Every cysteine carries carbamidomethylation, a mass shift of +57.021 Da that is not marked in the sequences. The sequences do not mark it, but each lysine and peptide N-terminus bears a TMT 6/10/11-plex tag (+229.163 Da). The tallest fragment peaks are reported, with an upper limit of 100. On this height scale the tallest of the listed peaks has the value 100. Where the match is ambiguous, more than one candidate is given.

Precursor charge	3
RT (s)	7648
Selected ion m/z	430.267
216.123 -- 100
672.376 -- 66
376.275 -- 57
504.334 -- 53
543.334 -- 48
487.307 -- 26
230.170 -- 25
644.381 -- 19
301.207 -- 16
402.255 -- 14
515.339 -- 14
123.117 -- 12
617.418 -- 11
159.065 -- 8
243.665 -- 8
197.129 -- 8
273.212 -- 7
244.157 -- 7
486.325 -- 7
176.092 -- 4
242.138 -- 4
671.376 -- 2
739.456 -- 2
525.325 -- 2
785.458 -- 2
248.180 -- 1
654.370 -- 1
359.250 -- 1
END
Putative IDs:
1. AELEIQK [leaning]
2. AELELQK [doubtful]
Labelled peaks (top candidate): y1 +K = 376.275 | y2 +Q = 504.334 | y3 +I = 617.418 | b1 +A = 301.207 | b3 +EL = 543.334 | b4 +E = 672.376 | b5 +I = 785.458 | y1-NH3 = 359.250 | y2-H2O = 486.325 | y2-NH3 = 487.307 | y2-NH3++ = 244.157 | b3-H2O = 525.325 | b4-H2O = 654.370 | a1 = 273.212 | a2 = 402.255 | a3 = 515.339 | a4 = 644.381 | cleaved tag = 230.170

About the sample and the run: The specimen is from Homo sapiens. Sample conditions: material: lung tissue; clinical group: never-smoker lung adenocarcinoma without EGFR or ALK alteration; extract: tryptic peptides, high-pH reversed-phase fraction, global proteome; fraction: 12. Proteins were subjected to digestion with trypsin. Fragmentation: HCD; instrument: Q Exactive.